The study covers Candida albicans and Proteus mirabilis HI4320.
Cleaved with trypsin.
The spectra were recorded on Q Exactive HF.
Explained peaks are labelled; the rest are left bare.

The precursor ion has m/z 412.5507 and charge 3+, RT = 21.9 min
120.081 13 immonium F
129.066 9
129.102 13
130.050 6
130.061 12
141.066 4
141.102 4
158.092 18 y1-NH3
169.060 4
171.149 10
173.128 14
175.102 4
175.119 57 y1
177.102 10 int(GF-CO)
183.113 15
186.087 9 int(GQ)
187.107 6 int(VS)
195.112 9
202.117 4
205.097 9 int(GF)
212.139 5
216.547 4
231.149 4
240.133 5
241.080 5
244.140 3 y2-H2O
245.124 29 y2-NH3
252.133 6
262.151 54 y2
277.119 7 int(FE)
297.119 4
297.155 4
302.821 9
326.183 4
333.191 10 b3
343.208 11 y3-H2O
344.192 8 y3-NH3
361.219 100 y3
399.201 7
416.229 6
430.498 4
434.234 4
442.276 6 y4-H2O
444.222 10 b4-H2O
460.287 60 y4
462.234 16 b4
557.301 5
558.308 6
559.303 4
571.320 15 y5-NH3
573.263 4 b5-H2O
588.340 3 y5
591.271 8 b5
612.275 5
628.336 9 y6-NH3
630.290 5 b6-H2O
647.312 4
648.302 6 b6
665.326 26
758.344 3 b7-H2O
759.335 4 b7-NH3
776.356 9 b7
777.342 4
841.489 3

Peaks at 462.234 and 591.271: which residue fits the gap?
The residue matching the gap of 129.037 is glutamate (E), residue mass 129.043.

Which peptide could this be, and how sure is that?
KGFEEGQVVSR (confidence 99%)

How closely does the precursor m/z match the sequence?
Error in ppm: -0.3 (calculated m/z 412.5508).

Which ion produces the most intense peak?
The peak at m/z 361.219 is y3: the last 3 residues (VSR), charge 1+.

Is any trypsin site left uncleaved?
Missed after K1; count 1.

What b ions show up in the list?
b3, b4, b5, b6 and b7.